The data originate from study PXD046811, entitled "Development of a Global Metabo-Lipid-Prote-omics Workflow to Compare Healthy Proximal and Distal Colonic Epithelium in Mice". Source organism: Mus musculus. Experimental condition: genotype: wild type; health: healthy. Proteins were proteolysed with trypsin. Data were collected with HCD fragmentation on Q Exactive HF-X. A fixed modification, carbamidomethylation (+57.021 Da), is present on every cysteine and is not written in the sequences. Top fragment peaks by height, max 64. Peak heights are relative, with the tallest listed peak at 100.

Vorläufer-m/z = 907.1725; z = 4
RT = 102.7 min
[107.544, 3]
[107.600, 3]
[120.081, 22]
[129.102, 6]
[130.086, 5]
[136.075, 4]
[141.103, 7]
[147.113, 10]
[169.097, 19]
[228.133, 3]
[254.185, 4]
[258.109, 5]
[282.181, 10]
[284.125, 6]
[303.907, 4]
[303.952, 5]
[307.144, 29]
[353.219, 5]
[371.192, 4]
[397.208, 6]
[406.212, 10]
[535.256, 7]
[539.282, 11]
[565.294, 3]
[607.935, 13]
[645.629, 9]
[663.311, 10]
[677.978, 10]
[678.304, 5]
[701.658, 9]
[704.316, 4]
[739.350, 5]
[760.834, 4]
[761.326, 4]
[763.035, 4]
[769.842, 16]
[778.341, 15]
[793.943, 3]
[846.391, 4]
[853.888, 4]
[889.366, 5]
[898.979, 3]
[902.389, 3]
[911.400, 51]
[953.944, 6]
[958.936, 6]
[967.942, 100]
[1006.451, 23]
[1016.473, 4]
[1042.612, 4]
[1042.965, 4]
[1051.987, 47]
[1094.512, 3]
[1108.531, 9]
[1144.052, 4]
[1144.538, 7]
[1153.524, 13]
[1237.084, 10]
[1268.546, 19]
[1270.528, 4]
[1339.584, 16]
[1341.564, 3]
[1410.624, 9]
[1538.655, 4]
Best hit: KAHCLSEVEHDTMPADLPAIAADFVEDQEVCK
Confidence in the match: firm
Modified residues: only the fixed ones | Calculated mass: 3624.6535 Da | Cleavages seen: 18 of 31 | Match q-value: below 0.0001 | Protein's organism: Mus musculus | Stretches of unproven order: K1-T12, P14-A15, V25-E26
Explained peaks:
b17^2 967.942
b16^2 911.400
b19^2 1051.987
y2 307.144
y8 1006.451
imm. F 120.081
int. PA 169.097
y10 1268.546
b13^2 769.842
y11 1339.584
y6 778.341
b16^3 607.935
y9 1153.524
int. PAIAAD 539.282
y1 147.113
int. LPA 282.181
b18^3 677.978
y5 663.311
b23^2 1237.084
y3 406.212
b17^3 645.629
b19^3 701.658
b20^2 1108.531
y12 1410.624
int. PA-28 141.103
y4 535.256
int. PAD 284.125
y1-18 129.102
b17-18^2 958.936
int. PADL 397.208
y7-18 889.366
int. QE 258.109
y1-17 130.086
b20^3 739.350
int. PAIA 353.219
b21^2 1144.052
b13-18^2 760.834
int. IAAD 371.192
b18^2 1016.473
b21^3 763.035
b15^2 853.888
b12^2 704.316
b16-18^2 902.389